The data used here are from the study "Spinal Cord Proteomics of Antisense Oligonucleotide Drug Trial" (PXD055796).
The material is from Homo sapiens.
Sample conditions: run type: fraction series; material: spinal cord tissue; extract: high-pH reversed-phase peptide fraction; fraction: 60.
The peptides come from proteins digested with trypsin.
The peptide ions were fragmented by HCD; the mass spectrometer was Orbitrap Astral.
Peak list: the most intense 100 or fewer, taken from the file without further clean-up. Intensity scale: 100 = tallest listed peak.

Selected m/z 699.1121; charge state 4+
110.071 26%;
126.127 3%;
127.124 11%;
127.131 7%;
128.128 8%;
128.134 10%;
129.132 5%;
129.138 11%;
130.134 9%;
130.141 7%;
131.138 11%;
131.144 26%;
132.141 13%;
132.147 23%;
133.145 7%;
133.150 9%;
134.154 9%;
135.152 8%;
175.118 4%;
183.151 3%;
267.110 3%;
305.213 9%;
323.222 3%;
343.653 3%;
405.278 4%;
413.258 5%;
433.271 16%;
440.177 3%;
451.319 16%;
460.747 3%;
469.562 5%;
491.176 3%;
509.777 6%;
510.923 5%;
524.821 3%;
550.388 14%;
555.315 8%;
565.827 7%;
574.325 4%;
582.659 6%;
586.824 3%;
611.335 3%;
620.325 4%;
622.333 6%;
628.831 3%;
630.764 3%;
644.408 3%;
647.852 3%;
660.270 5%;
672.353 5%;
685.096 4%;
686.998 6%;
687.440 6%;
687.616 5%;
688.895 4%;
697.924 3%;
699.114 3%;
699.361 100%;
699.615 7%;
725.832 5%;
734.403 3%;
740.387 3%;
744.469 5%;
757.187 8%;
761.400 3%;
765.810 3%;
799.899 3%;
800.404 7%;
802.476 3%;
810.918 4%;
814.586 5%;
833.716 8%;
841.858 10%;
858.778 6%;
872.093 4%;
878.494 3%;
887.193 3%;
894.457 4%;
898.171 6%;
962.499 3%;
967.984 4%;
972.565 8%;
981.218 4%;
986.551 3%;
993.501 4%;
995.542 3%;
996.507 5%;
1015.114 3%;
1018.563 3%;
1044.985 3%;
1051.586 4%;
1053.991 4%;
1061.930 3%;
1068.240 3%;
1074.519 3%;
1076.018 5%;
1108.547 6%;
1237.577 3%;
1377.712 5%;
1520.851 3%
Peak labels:
y1 +K(tmtpro)	451.319
y2 +V	550.388
y3 +H	687.440
y4 +D	802.476
y7++ +ISQ	565.827
y15++	1076.018
b1 +(tmtpro)-Q	433.271
b4 +PLT	744.469
b6 +VE	972.565
b7++ +H	555.315
b8++ +M(ox)	628.831
b15++	1053.991
b8-NH3++	620.325
b15-H2O++	1044.985
a1	405.278
precursor++++	699.114
immonium H	110.071
cleaved tag	305.213
tag reporter	126.127
tag reporter	127.124
tag reporter	127.131
tag reporter	128.128
tag reporter	128.134
tag reporter	129.132
tag reporter	129.138
tag reporter	130.134
tag reporter	130.141
tag reporter	131.138
tag reporter	131.144
tag reporter	132.141
tag reporter	132.147
tag reporter	133.145
tag reporter	133.150
tag reporter	134.154
tag reporter	135.152
What it could be:
1. (tmtpro)-QPLTVEHM(ox)YEDISQDHVK(tmtpro), probability 99%
Modified residues: a TMTpro tag on the N-terminus, oxidation on M8 and a TMTpro tag on K18 | Calculated monoisotopic mass: 2792.4300 Da | Error: -3.8 ppm | Explained intensity: 47% | Taxon: Homo sapiens | Observed mass: 2792.419 Da | Residues whose order the peaks leave open: P2-L3, V5-E6, Y9-D11, I12-Q14